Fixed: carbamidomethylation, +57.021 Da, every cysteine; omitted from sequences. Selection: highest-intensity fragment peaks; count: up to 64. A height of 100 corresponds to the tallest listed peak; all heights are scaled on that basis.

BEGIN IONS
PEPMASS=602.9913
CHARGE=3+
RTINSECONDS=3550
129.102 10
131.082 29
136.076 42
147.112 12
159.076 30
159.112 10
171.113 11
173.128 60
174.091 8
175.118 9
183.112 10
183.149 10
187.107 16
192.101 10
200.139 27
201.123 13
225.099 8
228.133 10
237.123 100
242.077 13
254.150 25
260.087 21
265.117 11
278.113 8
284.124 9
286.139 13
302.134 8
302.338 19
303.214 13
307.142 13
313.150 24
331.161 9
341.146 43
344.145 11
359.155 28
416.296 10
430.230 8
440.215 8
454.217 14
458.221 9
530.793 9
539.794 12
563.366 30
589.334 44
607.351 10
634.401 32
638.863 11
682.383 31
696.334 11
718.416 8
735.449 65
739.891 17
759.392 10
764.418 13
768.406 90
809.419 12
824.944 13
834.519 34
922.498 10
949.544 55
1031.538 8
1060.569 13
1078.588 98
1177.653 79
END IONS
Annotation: y1 (147.112) | y2 (303.214) | y3 (416.296) | y4 (563.366) | y5 (634.401) | y6 (735.449) | y7 (834.519) | y8 (949.544) | y9 (1078.588) | y9++ (539.794) | y10 (1177.653) | y10++ (589.334) | y11++ (638.863) | y12++ (682.383) | y13++ (739.891) | y14++ (768.406) | y15++ (824.944) | b2 (159.076) | y1-H2O (129.102) | y3-NH3++ (200.139) | y6-NH3 (718.416) | y9-H2O (1060.569) | y9-H2O++ (530.793) | y14-H2O++ (759.392) | b3-H2O (254.150) | a2 (131.082) | internal SV-CO (159.112) | internal IG (171.113) | internal SI-CO (173.128) | internal SI-H2O (183.112) | internal SV (187.107) | internal SI (201.123) | internal GDS-H2O (242.077) | internal GDS (260.087) | internal DSV-H2O (284.124) | internal IGD (286.139) | internal DSV (302.134) | internal VED (344.145) | internal GDSV (359.155)
Best match: ASIGDSVVEDVTAFLRK
Conf.: confident, 99%
Other possibilities: none
Chemical formula: C79H131N21O27 | Theoretical neutral mass: 1805.9523 Da | Matched intensity: 71% | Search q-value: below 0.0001

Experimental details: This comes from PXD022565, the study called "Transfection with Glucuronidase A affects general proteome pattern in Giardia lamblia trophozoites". Source organism: Giardia duodenalis assemblage B. Experimental condition: strain: WBC6; material: trophozoites; genotype: wild type (untransfected); medium: modified TYI-S-33. The protease used was trypsin. Instrument and fragmentation method: Q Exactive HF, HCD.